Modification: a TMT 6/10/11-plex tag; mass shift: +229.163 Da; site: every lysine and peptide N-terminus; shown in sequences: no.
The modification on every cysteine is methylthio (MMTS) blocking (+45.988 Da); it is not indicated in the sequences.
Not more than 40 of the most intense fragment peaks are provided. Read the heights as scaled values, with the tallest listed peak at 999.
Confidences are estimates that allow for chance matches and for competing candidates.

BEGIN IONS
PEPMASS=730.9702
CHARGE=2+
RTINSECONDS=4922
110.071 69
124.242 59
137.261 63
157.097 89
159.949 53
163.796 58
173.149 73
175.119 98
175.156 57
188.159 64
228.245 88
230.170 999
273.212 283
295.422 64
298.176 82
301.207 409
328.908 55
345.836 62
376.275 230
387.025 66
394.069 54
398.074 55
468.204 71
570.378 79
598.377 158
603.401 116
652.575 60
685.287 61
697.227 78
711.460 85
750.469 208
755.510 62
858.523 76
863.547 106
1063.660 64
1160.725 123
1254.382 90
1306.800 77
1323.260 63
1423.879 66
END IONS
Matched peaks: intact tag 230.170, a1 273.212, int PSL 298.176, b1 301.207, y1 376.275, a4 570.378, b4 598.377, y3 603.401, b5 711.460, y4 750.469, b6 858.523, y5 863.547, y7 1063.660, y8 1160.725
Rank 1: APSLLFNLK, probability 99%
Modified residues: only the fixed ones
Elemental formula: C64[13C]8H119N13[15N]2O16
Bond coverage: 6 of 8
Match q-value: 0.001
Taxon: Oryctolagus cuniculus
Residues the ladder does not order: S3-L4, N7-L8

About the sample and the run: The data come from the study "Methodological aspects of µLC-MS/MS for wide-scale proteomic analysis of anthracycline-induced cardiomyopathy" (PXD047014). Origin (species): Oryctolagus cuniculus. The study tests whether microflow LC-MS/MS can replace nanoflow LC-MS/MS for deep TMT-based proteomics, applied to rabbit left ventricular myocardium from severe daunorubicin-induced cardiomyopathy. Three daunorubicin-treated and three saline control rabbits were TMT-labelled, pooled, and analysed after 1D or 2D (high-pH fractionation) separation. Sample conditions: strain: New Zealand White; material: left ventricular myocardium; tmt channels: daunorubicin-treated and saline control, 3 animals each. Enzyme used for proteolysis: trypsin. Run on Q Exactive, fragmented with HCD.